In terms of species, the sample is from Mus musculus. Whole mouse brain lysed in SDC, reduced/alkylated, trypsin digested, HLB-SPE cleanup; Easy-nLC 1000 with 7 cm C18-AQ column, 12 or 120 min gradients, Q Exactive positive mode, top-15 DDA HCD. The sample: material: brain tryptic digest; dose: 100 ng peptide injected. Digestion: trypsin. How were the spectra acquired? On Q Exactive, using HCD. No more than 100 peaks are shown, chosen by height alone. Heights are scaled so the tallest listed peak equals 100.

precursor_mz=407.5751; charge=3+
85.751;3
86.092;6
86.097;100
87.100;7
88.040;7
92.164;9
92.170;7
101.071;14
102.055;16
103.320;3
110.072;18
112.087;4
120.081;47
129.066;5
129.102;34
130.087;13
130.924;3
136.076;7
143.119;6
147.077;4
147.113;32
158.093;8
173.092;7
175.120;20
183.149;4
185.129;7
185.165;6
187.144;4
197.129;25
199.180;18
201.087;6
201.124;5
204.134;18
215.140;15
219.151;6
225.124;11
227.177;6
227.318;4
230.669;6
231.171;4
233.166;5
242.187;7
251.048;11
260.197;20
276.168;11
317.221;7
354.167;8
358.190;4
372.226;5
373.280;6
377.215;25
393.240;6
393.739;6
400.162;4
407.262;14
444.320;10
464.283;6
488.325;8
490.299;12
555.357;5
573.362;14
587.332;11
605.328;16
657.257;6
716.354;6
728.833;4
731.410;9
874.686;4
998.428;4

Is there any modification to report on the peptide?
No, nothing to report.

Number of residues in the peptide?
10 residues.

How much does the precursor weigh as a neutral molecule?
With 1.00728 as the proton mass, (m/z − 1.00728) × 3 = 1219.703 Da.

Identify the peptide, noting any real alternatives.
1. KLFVQDLTTR [confident]

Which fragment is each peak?
86.097: immonium L/I, 87.100: immonium L/I iso1, 88.040: immonium D, 101.071: immonium Q, 112.087: immonium R-NH3, 120.081: immonium F, 158.093: y1-NH3, 175.120: y1, 242.187: b2, 276.168: y2, 358.190: y6-H2O^2, 372.226: b3-NH3, 377.215: y3, 488.325: b4, 490.299: y4, 605.328: y5, 716.354: y6-NH3, 731.410: b6

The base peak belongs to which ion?
The ion immonium L/I accounts for m/z 86.097: the immonium ion of leucine or isoleucine.

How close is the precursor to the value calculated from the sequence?
m/z (calc) = 407.5714; error = +9.0 ppm.

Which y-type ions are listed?
y1, y2, y3, y4 and y5.

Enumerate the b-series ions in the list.
b2, b4 and b6.